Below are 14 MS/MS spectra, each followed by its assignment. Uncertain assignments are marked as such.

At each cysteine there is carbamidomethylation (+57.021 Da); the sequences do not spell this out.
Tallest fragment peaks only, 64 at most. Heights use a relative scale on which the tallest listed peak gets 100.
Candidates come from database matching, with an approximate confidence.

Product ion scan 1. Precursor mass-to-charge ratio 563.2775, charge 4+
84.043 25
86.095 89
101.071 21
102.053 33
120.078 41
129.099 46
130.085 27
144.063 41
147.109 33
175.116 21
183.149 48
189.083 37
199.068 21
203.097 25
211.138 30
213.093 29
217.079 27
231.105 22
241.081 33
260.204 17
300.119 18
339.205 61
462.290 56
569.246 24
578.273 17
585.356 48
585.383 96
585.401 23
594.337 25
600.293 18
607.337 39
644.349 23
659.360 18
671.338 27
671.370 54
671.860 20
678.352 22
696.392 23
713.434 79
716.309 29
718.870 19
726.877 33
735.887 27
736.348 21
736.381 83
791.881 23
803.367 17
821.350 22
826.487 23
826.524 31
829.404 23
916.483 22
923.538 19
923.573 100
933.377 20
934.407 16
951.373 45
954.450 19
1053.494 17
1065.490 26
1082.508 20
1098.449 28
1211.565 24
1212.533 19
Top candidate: no peptide assigned

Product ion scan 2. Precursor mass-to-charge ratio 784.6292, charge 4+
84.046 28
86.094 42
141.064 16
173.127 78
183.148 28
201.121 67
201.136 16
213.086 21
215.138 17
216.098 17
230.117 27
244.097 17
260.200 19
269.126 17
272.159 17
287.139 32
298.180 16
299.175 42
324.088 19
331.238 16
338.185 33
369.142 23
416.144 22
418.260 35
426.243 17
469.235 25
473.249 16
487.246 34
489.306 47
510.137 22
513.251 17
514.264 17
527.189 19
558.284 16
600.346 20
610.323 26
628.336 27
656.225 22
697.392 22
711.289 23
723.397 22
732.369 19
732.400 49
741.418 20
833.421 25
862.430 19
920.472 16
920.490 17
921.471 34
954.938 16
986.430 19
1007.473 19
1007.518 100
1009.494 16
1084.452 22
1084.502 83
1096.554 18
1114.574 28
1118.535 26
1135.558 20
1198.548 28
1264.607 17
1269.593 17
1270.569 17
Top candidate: none found

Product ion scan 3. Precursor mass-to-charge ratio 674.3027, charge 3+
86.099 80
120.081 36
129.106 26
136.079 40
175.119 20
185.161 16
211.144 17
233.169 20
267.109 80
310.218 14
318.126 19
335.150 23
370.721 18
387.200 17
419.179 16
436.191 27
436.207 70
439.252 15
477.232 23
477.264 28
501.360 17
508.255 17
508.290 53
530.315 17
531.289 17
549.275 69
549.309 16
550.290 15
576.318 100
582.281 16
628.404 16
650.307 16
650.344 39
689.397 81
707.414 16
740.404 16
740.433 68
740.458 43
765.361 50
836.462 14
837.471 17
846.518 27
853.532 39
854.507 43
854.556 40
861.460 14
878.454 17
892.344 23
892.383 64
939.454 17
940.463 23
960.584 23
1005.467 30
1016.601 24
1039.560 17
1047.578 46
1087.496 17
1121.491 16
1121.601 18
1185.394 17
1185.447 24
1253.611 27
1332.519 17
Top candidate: no reliable match

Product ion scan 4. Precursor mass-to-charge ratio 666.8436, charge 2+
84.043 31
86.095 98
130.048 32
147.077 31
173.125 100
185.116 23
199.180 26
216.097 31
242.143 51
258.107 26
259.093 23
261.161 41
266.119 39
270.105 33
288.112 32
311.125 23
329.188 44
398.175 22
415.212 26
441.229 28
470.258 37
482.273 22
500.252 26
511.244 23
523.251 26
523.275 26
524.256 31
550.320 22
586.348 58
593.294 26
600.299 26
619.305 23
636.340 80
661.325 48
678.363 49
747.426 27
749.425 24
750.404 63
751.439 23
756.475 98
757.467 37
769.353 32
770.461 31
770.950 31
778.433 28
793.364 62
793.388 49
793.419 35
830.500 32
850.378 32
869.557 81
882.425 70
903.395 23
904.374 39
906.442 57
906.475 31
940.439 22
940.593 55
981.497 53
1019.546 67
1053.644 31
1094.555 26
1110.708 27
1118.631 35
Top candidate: not identified

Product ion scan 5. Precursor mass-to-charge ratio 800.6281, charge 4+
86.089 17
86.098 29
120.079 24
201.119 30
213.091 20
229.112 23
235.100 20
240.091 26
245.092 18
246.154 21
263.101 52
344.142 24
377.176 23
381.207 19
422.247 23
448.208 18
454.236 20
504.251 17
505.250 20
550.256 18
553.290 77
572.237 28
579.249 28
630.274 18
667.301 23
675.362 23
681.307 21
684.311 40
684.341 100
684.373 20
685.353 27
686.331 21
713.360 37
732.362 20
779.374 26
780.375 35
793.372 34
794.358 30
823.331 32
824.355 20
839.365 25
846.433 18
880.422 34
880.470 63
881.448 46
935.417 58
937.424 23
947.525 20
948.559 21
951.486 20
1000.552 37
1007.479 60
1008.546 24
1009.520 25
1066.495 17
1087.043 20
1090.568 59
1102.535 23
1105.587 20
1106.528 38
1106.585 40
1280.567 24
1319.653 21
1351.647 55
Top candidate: unidentified

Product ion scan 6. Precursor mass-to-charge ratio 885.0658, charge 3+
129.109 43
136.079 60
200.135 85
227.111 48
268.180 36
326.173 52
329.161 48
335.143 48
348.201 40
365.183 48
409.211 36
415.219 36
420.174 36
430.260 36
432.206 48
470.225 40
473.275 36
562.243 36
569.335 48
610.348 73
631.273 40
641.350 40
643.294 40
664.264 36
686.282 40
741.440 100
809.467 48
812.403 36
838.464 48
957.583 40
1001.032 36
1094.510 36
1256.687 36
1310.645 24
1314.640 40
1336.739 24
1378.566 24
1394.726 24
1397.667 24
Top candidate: unidentified

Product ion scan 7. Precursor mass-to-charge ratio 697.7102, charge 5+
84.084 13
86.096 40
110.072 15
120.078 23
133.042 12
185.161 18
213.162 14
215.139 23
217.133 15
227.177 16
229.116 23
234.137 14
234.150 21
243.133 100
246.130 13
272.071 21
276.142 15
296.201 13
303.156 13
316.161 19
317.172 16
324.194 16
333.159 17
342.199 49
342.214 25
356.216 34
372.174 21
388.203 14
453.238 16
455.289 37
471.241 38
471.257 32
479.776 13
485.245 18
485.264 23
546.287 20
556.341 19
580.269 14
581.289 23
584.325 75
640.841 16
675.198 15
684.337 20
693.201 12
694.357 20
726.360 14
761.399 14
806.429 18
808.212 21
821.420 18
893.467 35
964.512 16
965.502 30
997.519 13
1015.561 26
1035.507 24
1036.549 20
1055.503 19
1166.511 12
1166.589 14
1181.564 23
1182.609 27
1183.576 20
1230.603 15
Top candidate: no peptide assigned

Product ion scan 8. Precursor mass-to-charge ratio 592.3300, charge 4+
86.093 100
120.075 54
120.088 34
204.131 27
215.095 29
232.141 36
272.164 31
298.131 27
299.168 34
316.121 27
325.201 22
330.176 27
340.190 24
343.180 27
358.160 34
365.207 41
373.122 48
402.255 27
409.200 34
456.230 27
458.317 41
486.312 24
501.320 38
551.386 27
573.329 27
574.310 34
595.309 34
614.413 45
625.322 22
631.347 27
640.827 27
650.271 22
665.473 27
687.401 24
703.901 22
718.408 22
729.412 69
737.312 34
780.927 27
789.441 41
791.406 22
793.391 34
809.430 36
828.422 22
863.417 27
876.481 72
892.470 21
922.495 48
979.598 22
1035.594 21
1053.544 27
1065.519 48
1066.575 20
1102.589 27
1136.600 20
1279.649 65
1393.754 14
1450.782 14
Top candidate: none found

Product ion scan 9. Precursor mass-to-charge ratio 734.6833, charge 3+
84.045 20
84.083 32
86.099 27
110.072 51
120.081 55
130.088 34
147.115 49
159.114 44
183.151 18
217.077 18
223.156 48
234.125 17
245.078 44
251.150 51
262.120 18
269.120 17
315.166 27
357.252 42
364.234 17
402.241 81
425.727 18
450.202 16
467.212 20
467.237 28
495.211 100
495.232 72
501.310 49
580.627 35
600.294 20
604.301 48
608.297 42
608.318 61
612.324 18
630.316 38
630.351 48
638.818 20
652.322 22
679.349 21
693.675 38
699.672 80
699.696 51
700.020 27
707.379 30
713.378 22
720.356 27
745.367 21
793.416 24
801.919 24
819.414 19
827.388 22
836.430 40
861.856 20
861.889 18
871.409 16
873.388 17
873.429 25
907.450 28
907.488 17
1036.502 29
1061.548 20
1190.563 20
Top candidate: unidentified

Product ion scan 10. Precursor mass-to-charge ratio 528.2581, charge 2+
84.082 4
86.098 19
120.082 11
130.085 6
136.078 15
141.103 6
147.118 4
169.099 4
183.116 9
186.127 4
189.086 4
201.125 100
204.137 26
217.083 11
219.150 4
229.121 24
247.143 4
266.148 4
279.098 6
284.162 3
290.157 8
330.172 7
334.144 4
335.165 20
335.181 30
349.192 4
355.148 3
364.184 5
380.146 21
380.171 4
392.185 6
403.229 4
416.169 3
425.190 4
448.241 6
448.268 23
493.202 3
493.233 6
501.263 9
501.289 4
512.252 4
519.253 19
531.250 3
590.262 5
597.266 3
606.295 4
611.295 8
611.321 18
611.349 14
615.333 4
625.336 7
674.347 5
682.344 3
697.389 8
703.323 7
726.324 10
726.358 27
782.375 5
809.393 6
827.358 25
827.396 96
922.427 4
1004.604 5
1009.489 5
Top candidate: unidentified

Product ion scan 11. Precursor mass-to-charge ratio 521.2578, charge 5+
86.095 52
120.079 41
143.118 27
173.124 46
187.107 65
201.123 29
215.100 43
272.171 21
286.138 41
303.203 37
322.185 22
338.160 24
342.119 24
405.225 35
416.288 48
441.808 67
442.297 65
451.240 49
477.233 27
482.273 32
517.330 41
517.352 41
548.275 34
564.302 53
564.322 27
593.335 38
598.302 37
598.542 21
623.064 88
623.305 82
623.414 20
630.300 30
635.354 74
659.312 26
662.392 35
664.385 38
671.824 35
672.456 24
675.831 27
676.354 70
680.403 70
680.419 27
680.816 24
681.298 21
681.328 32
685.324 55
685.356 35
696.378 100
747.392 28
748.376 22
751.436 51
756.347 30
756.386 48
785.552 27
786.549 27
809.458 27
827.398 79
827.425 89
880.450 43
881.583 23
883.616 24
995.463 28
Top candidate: unknown

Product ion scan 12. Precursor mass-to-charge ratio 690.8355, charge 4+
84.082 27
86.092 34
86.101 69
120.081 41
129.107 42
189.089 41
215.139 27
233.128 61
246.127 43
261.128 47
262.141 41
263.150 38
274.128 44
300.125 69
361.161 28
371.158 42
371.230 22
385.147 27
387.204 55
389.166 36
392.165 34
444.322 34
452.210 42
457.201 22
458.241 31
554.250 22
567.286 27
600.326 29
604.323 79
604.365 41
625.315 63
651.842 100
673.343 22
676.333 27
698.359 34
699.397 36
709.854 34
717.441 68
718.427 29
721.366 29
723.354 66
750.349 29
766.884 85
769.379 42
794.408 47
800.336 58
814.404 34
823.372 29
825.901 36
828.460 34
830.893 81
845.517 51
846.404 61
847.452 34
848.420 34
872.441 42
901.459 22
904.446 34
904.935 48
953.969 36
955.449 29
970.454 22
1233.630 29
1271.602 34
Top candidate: no reliable match

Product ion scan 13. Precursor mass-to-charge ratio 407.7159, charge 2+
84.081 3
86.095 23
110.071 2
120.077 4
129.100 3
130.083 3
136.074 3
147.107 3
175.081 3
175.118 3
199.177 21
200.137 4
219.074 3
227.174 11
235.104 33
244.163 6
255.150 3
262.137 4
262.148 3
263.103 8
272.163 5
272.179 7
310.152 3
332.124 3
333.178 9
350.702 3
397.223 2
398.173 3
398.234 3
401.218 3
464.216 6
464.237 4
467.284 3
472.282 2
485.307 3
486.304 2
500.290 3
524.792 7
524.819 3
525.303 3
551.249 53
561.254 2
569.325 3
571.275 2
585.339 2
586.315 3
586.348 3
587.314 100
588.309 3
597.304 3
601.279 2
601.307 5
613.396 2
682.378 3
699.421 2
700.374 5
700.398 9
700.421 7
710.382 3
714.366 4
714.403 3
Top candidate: no peptide assigned

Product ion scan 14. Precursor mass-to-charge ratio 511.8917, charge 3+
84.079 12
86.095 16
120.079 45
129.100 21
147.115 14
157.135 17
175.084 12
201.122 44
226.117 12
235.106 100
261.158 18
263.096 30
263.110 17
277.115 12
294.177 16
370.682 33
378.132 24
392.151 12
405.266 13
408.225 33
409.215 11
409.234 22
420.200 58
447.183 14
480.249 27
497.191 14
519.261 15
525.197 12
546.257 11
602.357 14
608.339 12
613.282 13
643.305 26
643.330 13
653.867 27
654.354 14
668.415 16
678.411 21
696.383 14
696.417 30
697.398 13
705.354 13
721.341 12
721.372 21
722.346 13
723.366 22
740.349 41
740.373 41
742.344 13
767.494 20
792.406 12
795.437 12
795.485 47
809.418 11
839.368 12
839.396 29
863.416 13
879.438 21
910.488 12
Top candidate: no peptide assigned

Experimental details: This sample is of Homo sapiens origin. Digestion of the proteins employed trypsin. For these measurements the instrument was TripleTOF 5600.